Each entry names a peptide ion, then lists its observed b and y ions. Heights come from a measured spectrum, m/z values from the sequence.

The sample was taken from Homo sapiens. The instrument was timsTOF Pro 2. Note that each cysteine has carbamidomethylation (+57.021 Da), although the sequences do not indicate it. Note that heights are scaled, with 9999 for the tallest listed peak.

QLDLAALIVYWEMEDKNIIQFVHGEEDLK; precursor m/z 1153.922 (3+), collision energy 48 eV
> 260.197 9272 "y2"
> 357.177 6728 "b3"
> 375.224 4909 "y3"
> 470.261 2363 "b4"
> 541.298 9999 "b5"
> 612.335 3999 "b6"
> 657.838 1817 "y11²⁺"
> 725.419 1817 "b7"
> 838.503 6181 "b8"
> 1023.004 4545 "y17²⁺"
> 1180.565 2181 "y19²⁺"
> 1262.097 6908 "y20²⁺"
> 1311.631 4909 "y21²⁺"
> 1368.173 4182 "y22²⁺"
> 1424.715 7997 "y23²⁺"
> 1460.234 1817 "y24²⁺"
> 1495.752 3999 "y25²⁺"
> 1609.807 4909 "y27²⁺"

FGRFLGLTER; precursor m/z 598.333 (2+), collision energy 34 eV
> 405.209 9999 "y3"
> 518.293 5307 "y4"
> 621.351 7284 "b5"
> 678.372 3332 "b6"
> 791.456 5927 "b7"
> 835.467 1357 "y7"
> 892.504 5429 "b8"
> 991.568 1235 "y8"
> 1021.547 1235 "b9"

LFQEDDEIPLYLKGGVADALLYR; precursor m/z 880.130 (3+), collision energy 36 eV
> 261.160 3618 "b2"
> 338.182 3191 "y2"
> 389.218 9999 "b3"
> 451.266 3403 "y3"
> 460.764 4787 "y8²⁺"
> 518.261 5107 "b4"
> 564.350 4467 "y4"
> 581.833 5424 "y11²⁺"
> 633.288 1170 "b5"
> 635.388 2553 "y5"
> 638.375 2658 "y12²⁺"
> 719.906 5424 "y13²⁺"
> 748.315 4892 "b6"
> 750.414 2553 "y6"
> 821.452 4467 "y7"
> 824.975 7338 "y15²⁺"
> 877.357 2658 "b7"
> 881.517 1170 "y16²⁺"
> 946.038 3935 "y17²⁺"
> 990.441 1064 "b8"
> 1003.552 1383 "y18²⁺"
> 1034.563 4467 "y10"
> 1061.065 7446 "y19²⁺"
> 1125.586 5746 "y20²⁺"
> 1162.658 4043 "y11"
> 1189.616 2873 "y21²⁺"
> 1363.642 2446 "b11"
> 1648.942 1170 "y15"

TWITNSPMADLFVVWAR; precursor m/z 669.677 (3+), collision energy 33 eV
> 288.134 3601 "b2"
> 401.218 6201 "b3"
> 432.235 5200 "y3"
> 531.304 9999 "y4"
> 630.372 5097 "y5"
> 703.341 2800 "b6"
> 777.441 5297 "y6"
> 800.394 2199 "b7"
> 890.525 3701 "y7"
> 931.434 5297 "b8"
> 1002.471 1000 "b9"
> 1005.552 5097 "y8"
> 1076.589 2300 "y9"
> 1117.498 3999 "b10"
> 1207.629 3000 "y10"
> 1230.582 1000 "b11"

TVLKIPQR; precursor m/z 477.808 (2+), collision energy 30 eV
> 175.119 1712 "y1"
> 201.123 1546 "b2"
> 303.178 3647 "y2"
> 314.207 1326 "b3"
> 400.230 9999 "y3"
> 513.314 3923 "y4"
> 555.386 1215 "b5"
> 641.409 2873 "y5"
> 754.493 4199 "y6"
> 853.562 552 "y7"

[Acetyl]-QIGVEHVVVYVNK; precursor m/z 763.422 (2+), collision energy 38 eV
> 284.160 9091 "b2"
> 523.287 4182 "y4"
> 622.356 6547 "y5"
> 721.424 4362 "y6"
> 820.493 3818 "y7"
> 1086.594 8910 "y9"
> 1166.620 1999 "b10"
> 1242.684 9999 "y11"

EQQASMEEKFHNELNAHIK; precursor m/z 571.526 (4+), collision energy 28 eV
> 260.197 9999 "y2"
> 468.293 9999 "y4"
> 538.286 5834 "y9²⁺"
> 582.336 2291 "y5"
> 938.505 2500 "y8"
> 1208.525 2707 "b10"

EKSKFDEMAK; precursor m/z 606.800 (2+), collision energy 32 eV
> 593.260 2500 "y5"
> 735.367 9999 "b6"
> 740.328 2273 "y6"
> 864.410 4545 "b7"
> 955.455 2727 "y8"

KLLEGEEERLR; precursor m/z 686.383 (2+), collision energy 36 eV
> 242.186 7470 "b2"
> 288.203 6264 "y2"
> 355.270 2651 "b3"
> 444.304 7348 "y3"
> 484.313 4699 "b4"
> 541.334 2651 "b5"
> 573.347 9999 "y4"
> 702.389 2771 "y5"
> 831.432 3252 "y6"
> 888.453 1566 "y7"
> 1017.496 2529 "y8"
> 1084.563 4938 "b9"
> 1130.580 1205 "y9"
> 1197.647 2529 "b10"
> 1243.664 1205 "y10"

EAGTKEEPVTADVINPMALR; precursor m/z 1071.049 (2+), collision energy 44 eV
> 701.376 6313 "y6"
> 745.336 7895 "b7"
> 913.529 9472 "y8"
> 1099.593 7104 "y10"
> 1200.641 5263 "y11"
> 1228.569 5527 "b12"
> 1396.762 9999 "y13"
> 1440.722 2895 "b14"
> 1525.804 2895 "y14"